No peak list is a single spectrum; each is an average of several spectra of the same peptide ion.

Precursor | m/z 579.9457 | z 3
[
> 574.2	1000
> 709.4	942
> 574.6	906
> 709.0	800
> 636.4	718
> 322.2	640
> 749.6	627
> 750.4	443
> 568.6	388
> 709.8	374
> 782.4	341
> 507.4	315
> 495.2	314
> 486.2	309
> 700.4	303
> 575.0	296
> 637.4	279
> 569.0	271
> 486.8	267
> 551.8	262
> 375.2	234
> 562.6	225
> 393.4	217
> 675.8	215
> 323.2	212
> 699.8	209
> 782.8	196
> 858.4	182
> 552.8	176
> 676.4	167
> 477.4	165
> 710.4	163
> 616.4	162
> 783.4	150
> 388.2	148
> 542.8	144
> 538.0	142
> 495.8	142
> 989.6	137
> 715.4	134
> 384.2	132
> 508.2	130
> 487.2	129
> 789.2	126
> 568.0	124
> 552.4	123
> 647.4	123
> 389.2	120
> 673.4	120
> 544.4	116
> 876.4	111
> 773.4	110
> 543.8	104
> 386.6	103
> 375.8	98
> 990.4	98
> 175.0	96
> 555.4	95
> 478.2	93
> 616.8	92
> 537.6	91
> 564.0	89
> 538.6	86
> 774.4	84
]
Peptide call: QSTAGPSC[+57.0215]SLLENAFR
Chance of being right: 0.99
Explained intensity: 43%
Backbone bonds with an ion: 10 of 15
Order not shown by the fragments: Q1-A4, P6-S7, C8-S9
Matched peaks:
[
> 574.2	1000 [parent-H2O^3]
> 709.4	942 [none]
> 574.6	906 [none]
> 709.0	800 [b_14^2]
> 636.4	718 [y_5]
> 322.2	640 [y_2]
> 749.6	627 [y_6]
> 750.4	443 [none]
> 568.6	388 [none]
> 709.8	374 [none]
> 782.4	341 [b_15^2]
> 507.4	315 [y_4]
> 495.2	314 [b_10^2]
> 486.2	309 [none]
> 700.4	303 [none]
> 575.0	296 [none]
> 637.4	279 [y_5 isotope]
> 569.0	271 [none]
> 486.8	267 [none]
> 551.8	262 [b_11^2]
> 375.2	234 [none]
> 562.6	225 [none]
> 393.4	217 [y_3]
> 675.8	215 [y_12^2]
> 323.2	212 [none]
> 699.8	209 [none]
> 782.8	196 [none]
> 858.4	182 [none]
> 552.8	176 [none]
> 676.4	167 [none]
> 477.4	165 [none]
> 710.4	163 [none]
> 616.4	162 [b_12^2]
> 783.4	150 [none]
> 388.2	148 [b_4]
> 542.8	144 [none]
> 538.0	142 [none]
> 495.8	142 [none]
> 989.6	137 [b_10]
> 715.4	134 [none]
> 384.2	132 [none]
> 508.2	130 [y_4 isotope]
> 487.2	129 [none]
> 789.2	126 [none]
> 568.0	124 [none]
> 552.4	123 [none]
> 647.4	123 [y_11^2]
> 389.2	120 [none]
> 673.4	120 [b_13^2]
> 544.4	116 [none]
> 876.4	111 [b_9]
> 773.4	110 [none]
> 543.8	104 [none]
> 386.6	103 [none]
> 375.8	98 [none]
> 990.4	98 [b_10 isotope]
> 175.0	96 [none]
> 555.4	95 [y_9^2]
> 478.2	93 [none]
> 616.8	92 [none]
> 537.6	91 [none]
> 564.0	89 [none]
> 538.6	86 [none]
> 774.4	84 [none]
]

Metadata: The analysed material came from Danio rerio. Fragmentation by CID. Fragments were measured at unit resolution, so match them within 0.5 m/z.